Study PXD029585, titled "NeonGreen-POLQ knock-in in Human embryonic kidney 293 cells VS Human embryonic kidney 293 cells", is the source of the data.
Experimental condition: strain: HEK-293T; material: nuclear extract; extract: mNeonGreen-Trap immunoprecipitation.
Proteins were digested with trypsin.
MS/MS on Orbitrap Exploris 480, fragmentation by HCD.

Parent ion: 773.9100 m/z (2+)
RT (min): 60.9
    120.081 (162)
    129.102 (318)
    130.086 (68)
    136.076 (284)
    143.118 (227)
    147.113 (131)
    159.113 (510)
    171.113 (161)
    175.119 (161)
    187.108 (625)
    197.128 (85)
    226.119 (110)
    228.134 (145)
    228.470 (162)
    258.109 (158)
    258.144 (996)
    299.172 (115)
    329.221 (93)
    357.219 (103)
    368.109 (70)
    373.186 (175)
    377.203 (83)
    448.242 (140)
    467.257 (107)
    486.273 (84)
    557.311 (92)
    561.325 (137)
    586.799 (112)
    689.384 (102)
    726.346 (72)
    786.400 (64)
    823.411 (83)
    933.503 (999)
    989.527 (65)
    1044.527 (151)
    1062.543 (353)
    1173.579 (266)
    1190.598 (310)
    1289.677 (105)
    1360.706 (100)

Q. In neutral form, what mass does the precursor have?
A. 1545.805 Da, obtained as 2 × (m/z − 1.00728).

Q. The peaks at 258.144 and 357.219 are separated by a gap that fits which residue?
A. The step is 99.075; valine (V) has residue mass 99.068 and matches it.

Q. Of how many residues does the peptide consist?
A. 14 residues.

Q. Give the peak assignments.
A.
imm F: 120.081
y1-H2O: 129.102
y1-NH3: 130.086
y1: 147.113
int(VQ): 228.134
int(QE): 258.109
b3: 258.144
a4: 329.221
b4: 357.219
int(PFQ): 373.186
y3: 377.203
y4: 448.242
y8(2+): 467.257
int(PFQL): 486.273
int(PFQLA): 557.311
y5: 561.325
y10-H2O(2+): 586.799
y6: 689.384
y8: 933.503
y9-H2O: 1044.527
y9: 1062.543
y10-NH3: 1173.579
y10: 1190.598
y11: 1289.677

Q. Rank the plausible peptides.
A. GSLVQEPFQLATEK (0.99)